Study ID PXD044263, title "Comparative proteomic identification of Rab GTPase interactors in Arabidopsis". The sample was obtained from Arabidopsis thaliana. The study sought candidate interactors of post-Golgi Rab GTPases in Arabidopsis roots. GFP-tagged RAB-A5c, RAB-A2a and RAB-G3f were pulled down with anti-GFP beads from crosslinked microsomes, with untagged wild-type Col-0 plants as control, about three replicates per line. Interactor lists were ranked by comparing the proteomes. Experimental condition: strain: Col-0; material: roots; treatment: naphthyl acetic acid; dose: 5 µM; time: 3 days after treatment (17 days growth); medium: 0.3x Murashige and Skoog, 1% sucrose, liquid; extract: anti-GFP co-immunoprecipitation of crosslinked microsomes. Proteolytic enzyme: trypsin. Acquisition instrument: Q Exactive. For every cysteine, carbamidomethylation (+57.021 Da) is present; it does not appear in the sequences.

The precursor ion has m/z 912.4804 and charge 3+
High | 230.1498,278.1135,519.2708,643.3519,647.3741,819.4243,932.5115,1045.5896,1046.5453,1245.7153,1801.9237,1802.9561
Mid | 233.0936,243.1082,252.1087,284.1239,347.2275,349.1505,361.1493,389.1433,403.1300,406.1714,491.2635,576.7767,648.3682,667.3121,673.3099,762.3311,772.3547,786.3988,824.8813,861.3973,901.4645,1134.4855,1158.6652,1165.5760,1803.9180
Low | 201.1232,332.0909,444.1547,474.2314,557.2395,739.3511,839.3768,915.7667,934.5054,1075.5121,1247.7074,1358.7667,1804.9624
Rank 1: YNAGISVTKPDACLSIILGDKGDSLK
Conf.: 99%
Could also be: nothing close
PTMs: only the fixed ones | Calculated mass: 2734.4211 Da | Explained intensity: 60% | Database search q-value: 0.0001 | Precursor neutral mass: 2734.419 Da | Order not fixed by the main ion series: Y1-N2, I5-K9, P10-C13, G19-D20, G22-D23, S24-K26
Marked peaks:
201.1232  internal IS
230.1498  internal TK
243.1082  internal NAG
278.1135  b2
284.1239  internal PDA
347.2275  y3
349.1505  b3
389.1433  b4-NH3
406.1714  b4
444.1547  internal PDAC
519.2708  y5
557.2395  internal PDACL
647.3741  y6
819.4243  y8
901.4645  y17^2+
932.5115  y9
934.5054  b9
1045.5896  y10
1158.6652  y11
1245.7153  y12
1358.7667  y13
1801.9237  y17
1803.9180  b17